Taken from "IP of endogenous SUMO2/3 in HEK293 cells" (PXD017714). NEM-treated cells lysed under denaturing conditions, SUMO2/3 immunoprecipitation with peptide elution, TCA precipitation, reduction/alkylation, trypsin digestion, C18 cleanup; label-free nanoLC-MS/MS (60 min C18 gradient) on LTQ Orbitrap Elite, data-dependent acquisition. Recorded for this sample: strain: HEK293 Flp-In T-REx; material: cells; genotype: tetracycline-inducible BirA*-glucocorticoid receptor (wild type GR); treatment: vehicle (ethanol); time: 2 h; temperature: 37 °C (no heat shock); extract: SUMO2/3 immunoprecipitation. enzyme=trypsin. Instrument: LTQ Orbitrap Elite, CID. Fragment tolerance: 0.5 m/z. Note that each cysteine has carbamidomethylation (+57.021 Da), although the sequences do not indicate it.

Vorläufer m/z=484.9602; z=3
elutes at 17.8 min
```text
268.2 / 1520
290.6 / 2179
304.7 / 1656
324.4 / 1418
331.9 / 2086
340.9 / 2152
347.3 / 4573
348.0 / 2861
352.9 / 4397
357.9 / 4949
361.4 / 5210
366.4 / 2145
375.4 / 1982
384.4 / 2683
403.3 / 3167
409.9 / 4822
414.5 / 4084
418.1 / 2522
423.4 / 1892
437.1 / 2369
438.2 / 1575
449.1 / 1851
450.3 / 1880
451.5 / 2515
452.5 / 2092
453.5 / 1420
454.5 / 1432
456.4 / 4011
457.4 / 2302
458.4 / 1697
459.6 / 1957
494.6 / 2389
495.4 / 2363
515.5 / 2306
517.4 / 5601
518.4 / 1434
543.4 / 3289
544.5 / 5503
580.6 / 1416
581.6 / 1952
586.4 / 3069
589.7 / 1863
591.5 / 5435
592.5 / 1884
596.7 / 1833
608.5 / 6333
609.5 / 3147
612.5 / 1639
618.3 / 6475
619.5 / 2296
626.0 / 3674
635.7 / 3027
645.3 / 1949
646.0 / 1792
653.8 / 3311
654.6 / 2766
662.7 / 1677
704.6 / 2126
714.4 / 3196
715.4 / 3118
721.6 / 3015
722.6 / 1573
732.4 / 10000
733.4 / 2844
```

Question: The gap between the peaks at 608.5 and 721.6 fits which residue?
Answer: The observed gap, 113.1, agrees with the residue mass of leucine or isoleucine (L/I), 113.1.

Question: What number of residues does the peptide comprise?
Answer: It contains 13 residues.

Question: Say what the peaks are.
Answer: 403.3 y4, 517.4 y5, 618.3 y6, 732.4 y7, 423.4 y8^2, 608.5 b5, 721.6 b6, 361.4 b6^2, 268.2 b2-NH3, 518.4 y5 iso1, 609.5 b5 iso1, 619.5 y6 iso1, 722.6 b6 iso1, 733.4 y7 iso1

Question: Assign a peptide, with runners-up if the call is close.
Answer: KRPLLLNTNGAQK
Probability: 0.99
Not ruled out: n/a

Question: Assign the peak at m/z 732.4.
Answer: m/z 732.4 = y7; the last 7 residues (NTNGAQK), charge 1+.

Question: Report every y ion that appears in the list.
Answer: y4, y5, y6, y7 and y8.

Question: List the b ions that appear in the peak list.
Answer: b5 and b6.

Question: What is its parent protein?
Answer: Heat shock factor protein 2 (HSF2, Q03933), residues 197 to 209.